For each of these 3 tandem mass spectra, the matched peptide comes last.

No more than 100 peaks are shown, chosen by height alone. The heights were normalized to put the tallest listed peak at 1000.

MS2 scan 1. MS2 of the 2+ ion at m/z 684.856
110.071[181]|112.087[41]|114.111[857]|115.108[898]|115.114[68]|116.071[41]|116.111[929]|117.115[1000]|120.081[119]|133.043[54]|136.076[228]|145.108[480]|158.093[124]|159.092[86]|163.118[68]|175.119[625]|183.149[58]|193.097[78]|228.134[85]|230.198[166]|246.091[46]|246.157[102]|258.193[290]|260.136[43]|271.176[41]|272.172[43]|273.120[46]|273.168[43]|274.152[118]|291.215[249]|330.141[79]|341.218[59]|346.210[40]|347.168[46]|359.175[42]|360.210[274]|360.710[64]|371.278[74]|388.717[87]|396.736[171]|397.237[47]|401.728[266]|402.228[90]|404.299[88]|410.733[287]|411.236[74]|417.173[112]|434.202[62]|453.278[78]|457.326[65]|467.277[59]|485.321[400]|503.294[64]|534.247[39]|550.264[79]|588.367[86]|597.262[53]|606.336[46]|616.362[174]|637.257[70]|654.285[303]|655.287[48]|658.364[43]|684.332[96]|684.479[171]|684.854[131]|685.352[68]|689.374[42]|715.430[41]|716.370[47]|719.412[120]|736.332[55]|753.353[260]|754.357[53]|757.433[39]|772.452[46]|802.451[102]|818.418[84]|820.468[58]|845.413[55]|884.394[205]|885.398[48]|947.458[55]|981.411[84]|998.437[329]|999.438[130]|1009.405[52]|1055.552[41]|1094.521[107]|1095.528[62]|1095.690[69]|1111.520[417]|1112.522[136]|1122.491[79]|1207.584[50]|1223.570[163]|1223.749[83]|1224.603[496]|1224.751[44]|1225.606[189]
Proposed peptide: [+144.1021]-LLNMVGYSGDR
Conf.: 0.99
Bond coverage: 9 of 10 | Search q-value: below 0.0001 | From protein: Tetratricopeptide repeat domain 39D (Ttc39d, Q0VF76) | Residues: 248-258 | Observed mass: 1367.697 Da
Fragment ions: 112.087 is imm. R-NH3; 114.111 is tag reporter; 115.108 is tag reporter; 115.114 is tag reporter; 116.111 is tag reporter; 117.115 is tag reporter; 136.076 is imm. Y; 145.108 is cleaved tag; 158.093 is y1-NH3; 175.119 is y1; 228.134 is internal LN; 230.198 is a1; 246.091 is internal NM; 258.193 is b1; 273.120 is y2-NH3; 330.141 is y3-NH3; 347.168 is y3; 359.175 is internal LNM; 371.278 is b2; 417.173 is y4-NH3; 434.202 is y4; 457.326 is a3; 485.321 is b3; 588.367 is a4; 597.262 is y5; 616.362 is b4; 637.257 is y6-NH3; 654.285 is y6; 655.287 is y6 iso1; 684.854 is precursor++; 685.352 is precursor++ iso1; 715.430 is b5; 736.332 is y7-NH3; 753.353 is y7; 754.357 is y7 iso1; 772.452 is b6; 884.394 is y8; 885.398 is y8 iso1; 981.411 is y9-NH3; 998.437 is y9; 999.438 is y9 iso1; 1111.520 is y10; 1112.522 is y10 iso1

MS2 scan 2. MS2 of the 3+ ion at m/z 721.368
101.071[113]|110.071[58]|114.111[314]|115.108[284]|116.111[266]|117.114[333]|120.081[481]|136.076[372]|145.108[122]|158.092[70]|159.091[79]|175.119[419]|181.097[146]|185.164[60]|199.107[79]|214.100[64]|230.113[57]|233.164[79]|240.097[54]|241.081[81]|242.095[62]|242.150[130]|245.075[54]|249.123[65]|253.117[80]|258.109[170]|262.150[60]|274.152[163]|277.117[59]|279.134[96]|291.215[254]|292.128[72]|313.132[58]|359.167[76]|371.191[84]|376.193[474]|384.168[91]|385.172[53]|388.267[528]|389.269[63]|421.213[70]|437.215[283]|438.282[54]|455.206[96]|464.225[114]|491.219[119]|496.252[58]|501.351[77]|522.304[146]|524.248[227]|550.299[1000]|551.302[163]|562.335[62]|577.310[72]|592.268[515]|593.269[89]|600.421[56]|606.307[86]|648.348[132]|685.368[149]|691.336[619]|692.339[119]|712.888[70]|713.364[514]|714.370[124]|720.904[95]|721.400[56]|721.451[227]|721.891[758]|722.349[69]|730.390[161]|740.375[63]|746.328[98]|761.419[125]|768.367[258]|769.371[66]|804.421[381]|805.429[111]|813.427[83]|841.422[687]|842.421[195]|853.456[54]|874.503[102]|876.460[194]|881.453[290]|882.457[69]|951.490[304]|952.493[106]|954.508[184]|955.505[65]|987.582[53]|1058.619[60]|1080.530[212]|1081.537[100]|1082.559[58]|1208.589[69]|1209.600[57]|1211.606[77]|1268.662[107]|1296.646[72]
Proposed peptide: [+144.1021]-EYLYQLQEFLVTDNSR
Conf.: 0.99
Bond coverage: 15 of 15 | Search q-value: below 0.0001 | From protein: Serine/threonine-protein phosphatase 4 regulatory subunit 1 (Ppp4r1, Q8K2V1) | Residues: 740-755 | Observed mass: 2161.082 Da
Fragment ions: 101.071 is imm. Q; 114.111 is tag reporter; 115.108 is tag reporter; 116.111 is tag reporter; 117.114 is tag reporter; 120.081 is imm. F; 136.076 is imm. Y; 145.108 is cleaved tag; 158.092 is y1-NH3; 175.119 is y1; 230.113 is internal QE-CO; 240.097 is internal QE-H2O; 242.150 is internal QL; 249.123 is internal EF-CO; 258.109 is internal QE; 262.150 is y2; 274.152 is b1; 277.117 is internal EF; 292.128 is internal YQ; 359.167 is y3-NH3; 371.191 is internal LQE; 376.193 is y3; 437.215 is b2; 491.219 is y4; 522.304 is a3; 550.299 is b3; 551.302 is b3 iso1; 592.268 is y5; 593.269 is y5 iso1; 685.368 is a4; 691.336 is y6; 692.339 is y6 iso1; 713.364 is b4; 714.370 is b4 iso1; 804.421 is y7; 805.429 is y7 iso1; 813.427 is a5; 841.422 is b5; 842.421 is b5 iso1; 951.490 is y8; 952.493 is y8 iso1; 954.508 is b6; 955.505 is b6 iso1; 1080.530 is y9; 1081.537 is y9 iso1; 1082.559 is b7; 1208.589 is y10; 1209.600 is y10 iso1; 1211.606 is b8

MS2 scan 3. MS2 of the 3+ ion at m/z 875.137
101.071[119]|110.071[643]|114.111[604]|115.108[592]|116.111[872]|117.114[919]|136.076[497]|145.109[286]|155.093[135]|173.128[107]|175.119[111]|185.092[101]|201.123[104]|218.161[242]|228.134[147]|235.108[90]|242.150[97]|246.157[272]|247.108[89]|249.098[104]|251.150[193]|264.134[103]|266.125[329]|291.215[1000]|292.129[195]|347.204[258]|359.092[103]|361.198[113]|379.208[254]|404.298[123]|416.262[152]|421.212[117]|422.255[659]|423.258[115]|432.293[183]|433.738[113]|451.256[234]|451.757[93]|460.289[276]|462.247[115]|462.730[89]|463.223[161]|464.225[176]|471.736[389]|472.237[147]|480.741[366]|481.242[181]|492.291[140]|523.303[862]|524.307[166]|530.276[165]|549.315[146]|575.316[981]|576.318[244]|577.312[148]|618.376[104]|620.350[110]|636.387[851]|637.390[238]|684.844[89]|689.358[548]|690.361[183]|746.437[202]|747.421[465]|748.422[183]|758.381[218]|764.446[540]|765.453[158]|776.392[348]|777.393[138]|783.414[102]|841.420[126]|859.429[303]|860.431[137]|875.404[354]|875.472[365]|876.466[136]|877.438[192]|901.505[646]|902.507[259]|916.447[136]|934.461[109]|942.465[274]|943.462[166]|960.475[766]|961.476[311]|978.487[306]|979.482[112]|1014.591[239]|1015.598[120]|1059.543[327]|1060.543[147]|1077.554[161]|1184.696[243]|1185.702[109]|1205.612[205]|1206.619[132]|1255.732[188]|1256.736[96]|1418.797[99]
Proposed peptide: [+144.1021]-TTLDNSTTVQYAGLLHQLTMK[+144.1021]
Conf.: 0.99
Bond coverage: 19 of 20 | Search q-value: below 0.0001 | From protein: Dynein light chain roadblock-type 2 (Dynlrb2, Q9DAJ5) | Residues: 32-52 | Observed mass: 2622.389 Da
Fragment ions: 101.071 is imm. Q; 110.071 is imm. H; 114.111 is tag reporter; 115.108 is tag reporter; 116.111 is tag reporter; 117.114 is tag reporter; 136.076 is imm. Y; 145.109 is cleaved tag; 173.128 is internal TV-CO; 201.123 is internal TV; 218.161 is a1; 228.134 is internal VQ; 235.108 is internal YA; 242.150 is internal QL; 246.157 is b1; 251.150 is internal LH; 264.134 is internal QY-CO; 266.125 is internal HQ; 291.215 is y1; 292.129 is internal QY; 347.204 is b2; 379.208 is internal LHQ; 422.255 is y2; 423.258 is y2 iso1; 432.293 is a3; 451.256 is y6++; 451.757 is y6++ iso1; 460.289 is b3; 492.291 is internal LLHQ; 523.303 is y3; 524.307 is y3 iso1; 575.316 is b4; 576.318 is b4 iso1; 618.376 is y4-H2O; 636.387 is y4; 637.390 is y4 iso1; 689.358 is b5; 690.361 is b5 iso1; 746.437 is y5-H2O; 747.421 is y5-NH3; 748.422 is y5-NH3 iso1; 758.381 is b6-H2O; 764.446 is y5; 765.453 is y5 iso1; 776.392 is b6; 777.393 is b6 iso1; 859.429 is b7-H2O; 860.431 is b7-H2O iso1; 877.438 is b7; 901.505 is y6; 902.507 is y6 iso1; 960.475 is b8-H2O; 961.476 is b8-H2O iso1; 978.487 is b8; 979.482 is b8 iso1; 1014.591 is y7; 1015.598 is y7 iso1; 1059.543 is b9-H2O; 1060.543 is b9-H2O iso1; 1077.554 is b9; 1184.696 is y9; 1185.702 is y9 iso1; 1205.612 is b10; 1206.619 is b10 iso1; 1255.732 is y10; 1256.736 is y10 iso1; 1418.797 is y11

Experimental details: organism=Mus musculus. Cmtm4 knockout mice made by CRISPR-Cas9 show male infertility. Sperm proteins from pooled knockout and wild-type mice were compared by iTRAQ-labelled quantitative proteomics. For digestion, trypsin was used. Mass spectrometer: Q Exactive.